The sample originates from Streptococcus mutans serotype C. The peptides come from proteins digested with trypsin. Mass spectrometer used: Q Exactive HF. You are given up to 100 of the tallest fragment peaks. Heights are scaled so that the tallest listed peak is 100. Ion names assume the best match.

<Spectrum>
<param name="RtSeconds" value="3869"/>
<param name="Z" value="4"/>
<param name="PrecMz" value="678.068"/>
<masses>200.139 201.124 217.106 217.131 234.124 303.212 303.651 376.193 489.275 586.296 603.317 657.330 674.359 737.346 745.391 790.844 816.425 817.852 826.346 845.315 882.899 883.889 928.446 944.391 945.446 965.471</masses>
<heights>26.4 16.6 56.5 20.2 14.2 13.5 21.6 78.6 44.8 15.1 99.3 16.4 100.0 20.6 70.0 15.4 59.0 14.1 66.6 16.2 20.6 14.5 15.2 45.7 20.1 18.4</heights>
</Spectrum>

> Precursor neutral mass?
The m/z less the proton mass (1.00728), all multiplied by 4, is 2708.243 Da.

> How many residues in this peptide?
Residue count: 23.

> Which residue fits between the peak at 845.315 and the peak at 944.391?
The separation is 99.076, consistent with valine (V) at residue mass 99.068.

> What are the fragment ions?
376.193  y3
489.275  y4
603.317  y5
674.359  y6
745.391  y7
816.425  y8
845.315  b6
944.391  b7
790.844  b12++
826.346  b13++
882.899  b14++
586.296  y5-NH3
657.330  y6-NH3
928.446  y9-NH3
201.124  LS internal

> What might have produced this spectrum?
YEDYHHVKYTDEAIEAAANLSNR, probability 99%

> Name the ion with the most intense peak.
You are looking at y6 at m/z 674.359, which corresponds to the last 6 residues (ANLSNR), charge 1+.